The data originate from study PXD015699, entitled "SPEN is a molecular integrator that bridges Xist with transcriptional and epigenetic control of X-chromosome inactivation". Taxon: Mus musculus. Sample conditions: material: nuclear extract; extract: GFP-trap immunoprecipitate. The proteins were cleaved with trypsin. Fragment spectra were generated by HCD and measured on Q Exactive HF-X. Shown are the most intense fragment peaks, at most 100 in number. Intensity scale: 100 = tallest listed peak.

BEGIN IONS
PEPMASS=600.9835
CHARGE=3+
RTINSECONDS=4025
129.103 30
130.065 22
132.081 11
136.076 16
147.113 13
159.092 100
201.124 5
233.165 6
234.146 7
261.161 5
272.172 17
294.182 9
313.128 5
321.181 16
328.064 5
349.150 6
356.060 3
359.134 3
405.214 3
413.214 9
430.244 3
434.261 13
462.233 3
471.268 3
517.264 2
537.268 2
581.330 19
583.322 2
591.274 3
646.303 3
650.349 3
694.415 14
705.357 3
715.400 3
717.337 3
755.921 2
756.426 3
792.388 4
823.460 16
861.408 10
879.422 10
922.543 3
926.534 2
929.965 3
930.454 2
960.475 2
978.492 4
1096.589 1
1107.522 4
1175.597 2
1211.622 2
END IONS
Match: SGGFIKDSSVELFLSSK, near certain
Matched intensity: 40%
Backbone bonds with an ion: 13 of 16
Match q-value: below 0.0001
Precursor neutral mass: 1799.929 Da
Assignments: 129.103 (y1-18), 147.113 (y1), 234.146 (y2), 321.181 (y3), 349.150 (b4), 434.261 (y4), 462.233 (b5), 581.330 (y5), 694.415 (y6), 705.357 (b7), 792.388 (b8), 823.460 (y7), 861.408 (b9-18), 879.422 (b9), 960.475 (b10-18), 978.492 (b10), 1096.589 (y10), 1107.522 (b11), 1211.622 (y11)